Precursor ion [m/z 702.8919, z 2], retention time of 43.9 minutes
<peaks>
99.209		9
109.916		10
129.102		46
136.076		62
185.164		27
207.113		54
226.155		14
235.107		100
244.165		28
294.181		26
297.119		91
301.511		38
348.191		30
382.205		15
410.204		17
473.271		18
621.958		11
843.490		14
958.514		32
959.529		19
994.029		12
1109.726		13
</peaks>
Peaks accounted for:
y2: 244.17
y4: 473.27
y8: 843.49
y9: 958.51
b2: 235.11
b3: 348.19
y1-H2O: 129.10
y2-H2O: 226.16
a2: 207.11
imm. Y: 136.08
Putative peptide: YALVDGTLVTQPK (high, 99%)
Mods: none | Formula: C64H105N15O20 | Theoretical neutral mass: 1403.7660 Da | Bond coverage: 6 of 12 | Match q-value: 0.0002 | Observed mass: 1403.769 Da | Order not shown by the fragments: Y1-A2, G6-V9, T10-Q11, P12-K13

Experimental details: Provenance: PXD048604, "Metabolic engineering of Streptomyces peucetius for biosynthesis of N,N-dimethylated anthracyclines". Sample source (organism): Streptomyces peucetius subsp. caesius. Enzyme used for proteolysis: trypsin. Fragment spectra were generated by HCD and measured on Q Exactive HF.